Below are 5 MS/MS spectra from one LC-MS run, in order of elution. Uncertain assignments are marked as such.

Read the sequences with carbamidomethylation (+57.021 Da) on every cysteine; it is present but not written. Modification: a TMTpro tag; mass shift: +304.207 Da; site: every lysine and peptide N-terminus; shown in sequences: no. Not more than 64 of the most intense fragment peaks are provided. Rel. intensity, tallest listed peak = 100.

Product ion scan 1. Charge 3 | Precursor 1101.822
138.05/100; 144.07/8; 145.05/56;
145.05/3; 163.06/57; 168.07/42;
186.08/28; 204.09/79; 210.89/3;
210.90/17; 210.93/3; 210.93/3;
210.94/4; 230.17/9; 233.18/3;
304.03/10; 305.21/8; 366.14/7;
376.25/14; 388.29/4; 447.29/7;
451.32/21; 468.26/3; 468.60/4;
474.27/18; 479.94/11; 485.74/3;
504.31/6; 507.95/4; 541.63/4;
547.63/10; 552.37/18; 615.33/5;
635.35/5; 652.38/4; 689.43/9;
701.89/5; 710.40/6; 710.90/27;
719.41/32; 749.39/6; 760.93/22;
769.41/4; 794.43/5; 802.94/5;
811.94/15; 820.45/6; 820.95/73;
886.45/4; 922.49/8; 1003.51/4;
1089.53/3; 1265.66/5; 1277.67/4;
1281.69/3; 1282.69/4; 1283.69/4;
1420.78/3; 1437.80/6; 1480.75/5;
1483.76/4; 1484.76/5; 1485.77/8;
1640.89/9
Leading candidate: AAGMN[Glycan:HexNAc2Hex9]HTK as its M+1 isotope
Conf.: very likely, 90%
Modified residues: an N-glycan of composition HexNAc2Hex9 on N5 | Bonds covered: 7 of 7 | Order taken from the database: none
Peaks accounted for: HexNAc fragment 138.05, HexNAc fragment 144.07, HexNAc-2H2O 168.07, HexNAc-H2O 186.08, HexNAc 204.09, cleaved tag 305.21, HexHexNAc 366.14, b1 376.25, b2 447.29, y1 451.32, Y0+++ 479.94, b7-NH3++ 485.74, b3 504.31, Y1+++ 547.63, y2 552.37, Y2+++ 615.33, b4 635.35, y3 689.43, Y0++ 719.41, b5 749.39, Y1++ 820.95, b6 886.45, Y2++ 922.49, Y3++ 1003.51, Y0 1437.80, Y1 1640.89

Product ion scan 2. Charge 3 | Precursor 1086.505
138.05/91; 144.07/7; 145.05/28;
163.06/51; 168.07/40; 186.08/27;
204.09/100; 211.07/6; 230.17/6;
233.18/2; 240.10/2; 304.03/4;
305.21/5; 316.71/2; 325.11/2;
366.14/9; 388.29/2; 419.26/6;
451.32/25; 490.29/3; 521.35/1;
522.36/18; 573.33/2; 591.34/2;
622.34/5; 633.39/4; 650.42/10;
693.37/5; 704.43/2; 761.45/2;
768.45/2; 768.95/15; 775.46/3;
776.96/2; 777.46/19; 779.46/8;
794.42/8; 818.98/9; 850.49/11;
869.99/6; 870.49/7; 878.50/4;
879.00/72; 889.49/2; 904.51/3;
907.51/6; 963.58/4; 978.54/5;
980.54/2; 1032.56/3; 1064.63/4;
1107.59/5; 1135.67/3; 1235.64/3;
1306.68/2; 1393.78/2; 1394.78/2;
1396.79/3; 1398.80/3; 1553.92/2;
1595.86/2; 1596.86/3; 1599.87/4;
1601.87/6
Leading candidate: N[Glycan:HexNAc2Hex8]ATLAEQAK as its M+1 isotope
Conf.: very likely, 90%
Modified residues: an N-glycan of composition HexNAc2Hex8 on N1 | Bonds covered: 8 of 8 | Order taken from the database: none
Peaks accounted for: HexNAc fragment 138.05, HexNAc fragment 144.07, HexNAc-2H2O 168.07, HexNAc-H2O 186.08, HexNAc 204.09, cleaved tag 305.21, HexHexNAc 366.14, b1 419.26, y1 451.32, b2 490.29, y2 522.36, b3-H2O 573.33, b3 591.34, y3-NH3 633.39, y3 650.42, b4 704.43, y4-H2O 761.45, b5 775.46, Y0++ 777.46, y4 779.46, y5 850.49, Y1++ 879.00, b6 904.51, y6 963.58, Y2++ 980.54, b7 1032.56, y7 1064.63, y8 1135.67, Y0 1553.92

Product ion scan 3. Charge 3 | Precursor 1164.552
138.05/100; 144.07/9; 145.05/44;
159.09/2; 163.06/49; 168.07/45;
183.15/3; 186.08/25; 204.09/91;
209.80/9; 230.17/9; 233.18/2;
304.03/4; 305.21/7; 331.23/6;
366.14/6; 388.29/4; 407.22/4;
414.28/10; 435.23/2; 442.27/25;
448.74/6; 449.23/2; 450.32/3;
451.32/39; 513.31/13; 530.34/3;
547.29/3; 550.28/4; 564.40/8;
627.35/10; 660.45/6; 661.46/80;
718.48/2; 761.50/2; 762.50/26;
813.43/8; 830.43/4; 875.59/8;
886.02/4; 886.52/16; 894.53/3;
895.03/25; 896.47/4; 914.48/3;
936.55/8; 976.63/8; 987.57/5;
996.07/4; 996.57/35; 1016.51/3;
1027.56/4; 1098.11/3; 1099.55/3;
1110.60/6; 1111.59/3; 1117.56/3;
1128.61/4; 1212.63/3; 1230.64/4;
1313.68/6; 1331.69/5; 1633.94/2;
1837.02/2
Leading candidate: HAN[Glycan:HexNAc2Hex8]WTLTPLK
Conf.: very likely, 90%
Modified residues: an N-glycan of composition HexNAc2Hex8 on N3 | Bonds covered: 9 of 9 | Order taken from the database: none
Peaks accounted for: HexNAc fragment 138.05, HexNAc fragment 144.07, imm(W) 159.09, HexNAc-2H2O 168.07, HexNAc-H2O 186.08, HexNAc 204.09, cleaved tag 305.21, y3++ 331.23, HexHexNAc 366.14, b4++ 407.22, a1 414.28, b1 442.27, b5-H2O++ 448.74, b5-NH3++ 449.23, y1 451.32, b2 513.31, y2 564.40, b3 627.35, y3 661.46, y4 762.50, b4 813.43, y5 875.59, Y0++ 895.03, b5-H2O 896.47, b5 914.48, y6 976.63, Y1++ 996.57, b6 1027.56, Y2++ 1098.11, b7-H2O 1110.60, b7-NH3 1111.59, b7 1128.61

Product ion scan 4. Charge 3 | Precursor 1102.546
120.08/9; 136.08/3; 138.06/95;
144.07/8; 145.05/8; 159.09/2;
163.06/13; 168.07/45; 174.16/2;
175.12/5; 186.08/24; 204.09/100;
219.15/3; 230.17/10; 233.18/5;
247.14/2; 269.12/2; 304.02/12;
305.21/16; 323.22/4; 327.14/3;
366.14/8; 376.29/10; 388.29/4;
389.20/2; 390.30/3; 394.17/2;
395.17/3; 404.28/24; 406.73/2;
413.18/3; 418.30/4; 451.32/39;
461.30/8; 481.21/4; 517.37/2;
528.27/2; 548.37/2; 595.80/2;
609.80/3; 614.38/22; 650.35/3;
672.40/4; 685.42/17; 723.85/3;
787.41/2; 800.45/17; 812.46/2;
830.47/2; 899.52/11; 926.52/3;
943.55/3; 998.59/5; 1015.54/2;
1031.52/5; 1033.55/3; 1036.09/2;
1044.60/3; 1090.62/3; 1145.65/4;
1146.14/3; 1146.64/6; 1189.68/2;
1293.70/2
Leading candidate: VGPN[Glycan:HexNAc2Hex5]GTLFVVDAYK as its M+1 isotope
Conf.: very likely, 90%
Modified residues: an N-glycan of composition HexNAc2Hex5 on N4 | Bonds covered: 11 of 13 | Order taken from the database: P3-N4, G5-T6
Peaks accounted for: imm(F) 120.08, imm(Y) 136.08, HexNAc fragment 138.06, HexNAc fragment 144.07, HexNAc-2H2O 168.07, HexNAc-H2O 186.08, HexNAc 204.09, int FV-CO 219.15, int FV 247.14, int GPN 269.12, cleaved tag 305.21, HexHexNAc 366.14, a1 376.29, b1 404.28, y1 451.32, b2 461.30, y2 614.38, b4 672.40, y3 685.42, y4 800.45, b6-H2O 812.46, b6 830.47, y5 899.52, b7-NH3 926.52, b7 943.55, y6 998.59, Y0++ 1044.60, b8 1090.62, y7 1145.65, Y1++ 1146.14, Y1++ isotope 1146.64, b9 1189.68

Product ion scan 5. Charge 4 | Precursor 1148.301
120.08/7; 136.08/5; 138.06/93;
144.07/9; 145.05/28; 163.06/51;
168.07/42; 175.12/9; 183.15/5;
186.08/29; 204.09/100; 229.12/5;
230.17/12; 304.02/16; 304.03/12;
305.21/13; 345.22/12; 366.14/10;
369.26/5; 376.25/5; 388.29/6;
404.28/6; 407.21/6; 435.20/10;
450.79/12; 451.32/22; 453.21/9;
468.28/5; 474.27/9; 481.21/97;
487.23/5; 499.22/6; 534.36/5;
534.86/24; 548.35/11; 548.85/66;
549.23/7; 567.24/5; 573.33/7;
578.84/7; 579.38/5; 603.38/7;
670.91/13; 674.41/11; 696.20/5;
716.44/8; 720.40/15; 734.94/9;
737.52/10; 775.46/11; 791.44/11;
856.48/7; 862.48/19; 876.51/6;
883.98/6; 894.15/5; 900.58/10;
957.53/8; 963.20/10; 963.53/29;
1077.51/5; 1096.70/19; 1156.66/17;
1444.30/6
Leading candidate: unassigned

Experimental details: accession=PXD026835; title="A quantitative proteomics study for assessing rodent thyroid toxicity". The origin of the sample is Rattus norvegicus. Conditions of this sample: strain: Wistar (RjHan:WI), male; material: liver; fraction: 2. Enzyme: trypsin. Tandem mass spectra were obtained on Q Exactive HF by means of HCD fragmentation.